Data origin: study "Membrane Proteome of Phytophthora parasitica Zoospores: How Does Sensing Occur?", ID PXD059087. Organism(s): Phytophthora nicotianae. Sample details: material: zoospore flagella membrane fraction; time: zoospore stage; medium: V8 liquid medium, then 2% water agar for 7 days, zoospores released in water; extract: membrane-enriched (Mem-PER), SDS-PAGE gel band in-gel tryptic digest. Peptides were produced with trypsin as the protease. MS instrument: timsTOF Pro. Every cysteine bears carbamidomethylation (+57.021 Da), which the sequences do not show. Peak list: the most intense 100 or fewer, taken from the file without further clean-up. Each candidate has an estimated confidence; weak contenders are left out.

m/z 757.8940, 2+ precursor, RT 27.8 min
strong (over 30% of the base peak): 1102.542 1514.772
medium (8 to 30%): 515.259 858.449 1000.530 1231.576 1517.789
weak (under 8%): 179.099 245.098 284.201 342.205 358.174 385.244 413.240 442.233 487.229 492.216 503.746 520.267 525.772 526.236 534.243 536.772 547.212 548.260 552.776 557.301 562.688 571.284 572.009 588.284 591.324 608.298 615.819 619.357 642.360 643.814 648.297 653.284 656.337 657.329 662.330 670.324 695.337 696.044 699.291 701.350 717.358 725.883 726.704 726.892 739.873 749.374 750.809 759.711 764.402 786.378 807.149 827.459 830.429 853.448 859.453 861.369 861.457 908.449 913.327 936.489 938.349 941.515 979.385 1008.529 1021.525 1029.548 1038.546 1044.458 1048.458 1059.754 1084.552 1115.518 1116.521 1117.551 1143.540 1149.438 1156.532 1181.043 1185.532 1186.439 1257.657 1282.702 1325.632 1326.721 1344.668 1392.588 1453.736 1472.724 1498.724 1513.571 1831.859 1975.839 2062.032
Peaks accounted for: 515.259 y4 | 662.330 y5 | 858.449 y7 | 1102.542 y9 | 1231.576 y10 | 1344.668 y11 | 284.201 b3 | 413.240 b4 | 657.329 b6 | 853.448 b8 | 1000.530 b9 | 1038.546 y9-CH4SO | 385.244 a4 | 749.374 prec-NH3++ | 1514.772 prec | 245.098 internal-PM[Oxidation] | 342.205 internal-VLE | 588.284 internal-PM[Oxidation]PVF | 859.453 y7 iso1
Best hit: AVLEPM[Oxidation]PVFPENR
Confidence in the match: confident
Chemical formula: C68H107N17O20S | Theoretical neutral mass: 1513.7599 Da | Bonds covered: 6 of 12 | Observed mass: 1513.773 Da | Stretches of unproven order: A1-V2, P5-M6, P7-V8, P10-R13